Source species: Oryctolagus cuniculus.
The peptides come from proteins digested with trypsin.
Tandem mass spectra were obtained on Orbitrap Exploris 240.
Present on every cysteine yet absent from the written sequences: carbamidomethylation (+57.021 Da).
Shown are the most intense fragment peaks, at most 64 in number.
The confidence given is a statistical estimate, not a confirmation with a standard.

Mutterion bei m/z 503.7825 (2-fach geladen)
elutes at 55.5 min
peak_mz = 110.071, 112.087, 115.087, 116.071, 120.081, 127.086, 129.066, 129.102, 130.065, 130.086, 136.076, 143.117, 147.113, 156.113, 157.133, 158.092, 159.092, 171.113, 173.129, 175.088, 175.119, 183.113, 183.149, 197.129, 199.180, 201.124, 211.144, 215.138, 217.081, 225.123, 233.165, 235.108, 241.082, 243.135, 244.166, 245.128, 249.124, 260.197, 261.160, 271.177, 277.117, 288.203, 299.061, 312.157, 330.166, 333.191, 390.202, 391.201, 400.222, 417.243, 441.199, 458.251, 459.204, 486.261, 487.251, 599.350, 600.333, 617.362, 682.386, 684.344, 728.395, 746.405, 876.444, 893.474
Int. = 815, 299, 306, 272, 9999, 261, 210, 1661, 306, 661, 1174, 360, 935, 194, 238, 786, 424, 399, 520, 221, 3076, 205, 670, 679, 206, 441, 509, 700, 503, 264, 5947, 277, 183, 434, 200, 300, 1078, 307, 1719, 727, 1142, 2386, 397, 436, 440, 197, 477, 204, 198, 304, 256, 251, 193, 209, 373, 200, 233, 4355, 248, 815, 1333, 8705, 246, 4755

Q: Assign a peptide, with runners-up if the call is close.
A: IFELSELR, 0.99

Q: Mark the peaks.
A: y1 175.119, y2 288.203, y3 417.243, y5 617.362, y6 746.405, y7 893.474, b2 261.160, b3 390.202, y1-NH3 158.092, y2-NH3 271.177, y3-NH3 400.222, y4-NH3 487.251, y5-H2O 599.350, y5-NH3 600.333, y6-H2O 728.395, y7-NH3 876.444, a2 233.165, int(LS-CO) 173.129, int(LS-H2O) 183.113, int(LS) 201.124, int(EL-CO) 215.138, int(SE) 217.081, int(EL-H2O) 225.123, int(EL) 243.135, int(FE-CO) 249.124, int(FE) 277.117, int(ELS-H2O) 312.157, int(ELS) 330.166, imm. R-NH3 112.087, imm. F 120.081

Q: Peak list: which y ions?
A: y1, y2, y3, y5, y6 and y7.

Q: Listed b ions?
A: b2 and b3.

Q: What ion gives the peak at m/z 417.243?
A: m/z 417.243 is identified as y3, representing the last 3 residues (ELR), charge 1+.

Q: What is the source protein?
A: Homer protein homolog 1 (HOMER1, G1SXP5), residues 337 to 344.